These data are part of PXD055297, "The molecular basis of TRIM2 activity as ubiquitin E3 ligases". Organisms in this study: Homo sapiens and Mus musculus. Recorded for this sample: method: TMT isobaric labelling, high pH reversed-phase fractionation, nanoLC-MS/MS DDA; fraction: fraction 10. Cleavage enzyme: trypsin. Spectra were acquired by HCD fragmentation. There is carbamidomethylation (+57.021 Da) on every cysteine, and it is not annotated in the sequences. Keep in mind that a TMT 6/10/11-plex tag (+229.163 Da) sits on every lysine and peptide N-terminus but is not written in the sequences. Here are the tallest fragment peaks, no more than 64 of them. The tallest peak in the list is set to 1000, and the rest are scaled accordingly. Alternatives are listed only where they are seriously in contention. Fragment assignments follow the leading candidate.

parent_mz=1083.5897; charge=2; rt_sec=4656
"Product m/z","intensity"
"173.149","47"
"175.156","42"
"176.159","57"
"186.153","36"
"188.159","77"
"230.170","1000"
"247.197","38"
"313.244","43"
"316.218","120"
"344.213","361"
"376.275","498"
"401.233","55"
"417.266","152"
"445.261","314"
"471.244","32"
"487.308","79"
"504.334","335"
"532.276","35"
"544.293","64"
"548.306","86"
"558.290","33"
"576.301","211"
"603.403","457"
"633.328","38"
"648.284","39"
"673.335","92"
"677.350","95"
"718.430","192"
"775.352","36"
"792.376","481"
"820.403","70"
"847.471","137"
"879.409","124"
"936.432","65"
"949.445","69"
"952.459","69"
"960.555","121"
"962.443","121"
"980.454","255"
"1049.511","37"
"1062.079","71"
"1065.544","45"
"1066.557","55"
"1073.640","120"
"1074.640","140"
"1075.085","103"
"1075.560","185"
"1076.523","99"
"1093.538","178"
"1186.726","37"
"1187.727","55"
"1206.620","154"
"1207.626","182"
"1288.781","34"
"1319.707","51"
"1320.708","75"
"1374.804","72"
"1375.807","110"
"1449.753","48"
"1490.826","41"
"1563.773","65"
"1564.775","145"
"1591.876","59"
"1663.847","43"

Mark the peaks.
376.275 -> y1 | 504.334 -> y2 | 603.403 -> y3 | 718.430 -> y4 | 847.471 -> y5 | 960.555 -> y6 | 1073.640 -> y7 | 1186.726 -> y8 | 1374.804 -> y10 | 344.213 -> b1 | 445.261 -> b2 | 576.301 -> b3 | 677.350 -> b4 | 792.376 -> b5 | 879.409 -> b6 | 980.454 -> b7 | 1093.538 -> b8 | 1206.620 -> b9 | 1319.707 -> b10 | 1563.773 -> b12 | 487.308 -> y2-NH3 | 558.290 -> b3-H2O | 775.352 -> b5-NH3 | 962.443 -> b7-H2O | 316.218 -> a1 | 417.266 -> a2 | 548.306 -> a3 | 952.459 -> a7 | 1065.544 -> a8 | 1075.085 -> precursor-NH3(2+) | 471.244 -> int. LLED | 230.170 -> cleaved tag | 1066.557 -> a8+i | 1074.640 -> y7+i | 1207.626 -> b9+i | 1320.708 -> b10+i | 1375.807 -> y10+i

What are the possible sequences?
NTMTDSTILLEDVQK, very high, 99%

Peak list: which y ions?
y1, y2, y3, y4, y5, y6, y7, y8 and y10.

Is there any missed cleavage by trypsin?
No site was missed.